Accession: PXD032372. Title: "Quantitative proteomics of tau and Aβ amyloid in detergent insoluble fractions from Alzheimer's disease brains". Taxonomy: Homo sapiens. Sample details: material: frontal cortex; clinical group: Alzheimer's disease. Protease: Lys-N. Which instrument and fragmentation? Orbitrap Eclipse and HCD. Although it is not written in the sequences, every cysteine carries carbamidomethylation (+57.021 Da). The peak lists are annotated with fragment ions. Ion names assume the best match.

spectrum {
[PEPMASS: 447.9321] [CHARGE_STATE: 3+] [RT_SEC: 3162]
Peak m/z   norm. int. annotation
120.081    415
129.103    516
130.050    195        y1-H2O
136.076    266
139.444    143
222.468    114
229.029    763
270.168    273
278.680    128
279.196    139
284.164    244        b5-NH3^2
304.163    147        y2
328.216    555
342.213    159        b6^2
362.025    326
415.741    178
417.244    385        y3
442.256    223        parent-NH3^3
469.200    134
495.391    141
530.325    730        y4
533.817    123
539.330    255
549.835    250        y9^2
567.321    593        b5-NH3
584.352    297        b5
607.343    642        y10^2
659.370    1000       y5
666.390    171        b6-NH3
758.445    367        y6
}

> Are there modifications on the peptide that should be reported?
Nope.

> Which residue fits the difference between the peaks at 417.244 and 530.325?
The spacing of 113.081 matches leucine or isoleucine (L/I), whose residue mass is 113.084.

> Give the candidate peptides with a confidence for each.
KDRALVELLRE (0.99)

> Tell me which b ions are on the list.
b5 and b6.

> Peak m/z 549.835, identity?
The ion y9^2 accounts for m/z 549.835: the last 9 residues (RALVELLRE), charge 2+.

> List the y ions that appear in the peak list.
y2, y3, y4, y5, y6, y9 and y10.